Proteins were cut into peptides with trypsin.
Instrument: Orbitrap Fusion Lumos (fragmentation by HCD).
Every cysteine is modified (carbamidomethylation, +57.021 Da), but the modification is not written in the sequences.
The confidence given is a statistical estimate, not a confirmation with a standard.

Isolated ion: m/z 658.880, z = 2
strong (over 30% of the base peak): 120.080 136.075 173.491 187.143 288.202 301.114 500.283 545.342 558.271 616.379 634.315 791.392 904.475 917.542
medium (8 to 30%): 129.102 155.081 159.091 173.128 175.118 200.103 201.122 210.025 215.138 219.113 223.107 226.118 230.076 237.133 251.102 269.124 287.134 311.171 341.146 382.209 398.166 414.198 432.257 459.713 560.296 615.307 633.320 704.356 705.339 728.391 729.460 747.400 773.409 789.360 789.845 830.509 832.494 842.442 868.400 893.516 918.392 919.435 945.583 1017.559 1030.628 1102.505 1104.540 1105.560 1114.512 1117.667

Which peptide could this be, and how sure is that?
AGASISTLAGLSLR (99%)

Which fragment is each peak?
y1	175.12
b3	200.10
b4-H2O	269.12
b4	287.13
y2	288.20
b5-H2O	382.21
y5	545.34
y6	616.38
y7	729.46
y8	830.51
y9	917.54
y10	1030.63
y11	1117.67
Probable co-eluting peptide: DNALLSAIEESR, charge 2, m/z 659.34; its peaks: b2 230.08, b3 301.11, b4 414.20, y5 633.32, y6 704.36, y7 791.39, y8 904.48, y9 1017.56